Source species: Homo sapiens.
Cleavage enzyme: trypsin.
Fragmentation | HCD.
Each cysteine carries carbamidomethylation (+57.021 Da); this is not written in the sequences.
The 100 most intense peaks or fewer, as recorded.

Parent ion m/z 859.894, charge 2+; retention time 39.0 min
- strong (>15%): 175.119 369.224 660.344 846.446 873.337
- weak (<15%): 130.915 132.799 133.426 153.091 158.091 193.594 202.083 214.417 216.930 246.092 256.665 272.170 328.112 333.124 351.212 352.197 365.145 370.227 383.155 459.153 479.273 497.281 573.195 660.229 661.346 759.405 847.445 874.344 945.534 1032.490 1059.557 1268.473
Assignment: [Gln->pyro-Glu]-QESMNSNVSVYQPPR
Estimated confidence: 99%
Alternative assignments: none found
Mods: cyclisation to pyroglutamate on the N-terminus
Molecular formula: C72H111N21O26S
Theoretical neutral mass: 1717.7730 Da
Protein match: Intercellular adhesion molecule 2 (ICAM2, P13598)
Location: 99-113
Organism: Homo sapiens
Neutral mass: 1717.773 Da
Fragment annotation:
175.12  y1
272.17  y2
369.22  y3
497.28  y4
660.34  y5
759.41  y6
846.45  y7
1059.56  y9
328.11  b3
459.15  b4
573.20  b5
660.23  b6
873.34  b8
158.09  y1-NH3
351.21  y3-H2O
352.20  y3-NH3
479.27  y4-H2O
202.08  internal-NS
246.09  internal-MN
333.12  internal-SMN
370.23  y3 iso1
661.35  y5 iso1
847.45  y7 iso1
874.34  b8 iso1